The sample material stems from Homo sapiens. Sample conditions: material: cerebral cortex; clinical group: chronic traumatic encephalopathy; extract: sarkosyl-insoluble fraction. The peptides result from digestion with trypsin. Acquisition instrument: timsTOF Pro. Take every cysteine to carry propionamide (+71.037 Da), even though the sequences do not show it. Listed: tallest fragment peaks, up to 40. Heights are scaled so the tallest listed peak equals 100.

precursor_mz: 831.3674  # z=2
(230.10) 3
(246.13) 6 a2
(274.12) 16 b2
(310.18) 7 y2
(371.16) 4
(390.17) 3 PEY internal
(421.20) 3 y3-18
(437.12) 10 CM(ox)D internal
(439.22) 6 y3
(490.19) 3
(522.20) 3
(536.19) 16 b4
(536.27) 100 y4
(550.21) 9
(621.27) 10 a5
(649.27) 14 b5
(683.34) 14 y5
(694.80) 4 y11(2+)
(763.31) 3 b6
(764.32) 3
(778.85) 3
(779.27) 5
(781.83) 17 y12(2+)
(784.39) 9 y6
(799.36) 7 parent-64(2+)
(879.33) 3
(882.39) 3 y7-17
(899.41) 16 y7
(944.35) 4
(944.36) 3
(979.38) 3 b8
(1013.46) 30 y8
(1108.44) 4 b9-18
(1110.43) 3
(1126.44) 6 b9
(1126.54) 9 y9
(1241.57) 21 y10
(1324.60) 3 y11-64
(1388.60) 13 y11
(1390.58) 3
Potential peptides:
  VCM(ox)DLNDTFPEYK - 99%
Modifications: oxidation on M3; Molecular formula: C72H108N16O25S2; Calculated mass: 1660.7113 Da; Precursor mass error: +5.4 ppm; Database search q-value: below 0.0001; Observed mass: 1660.720 Da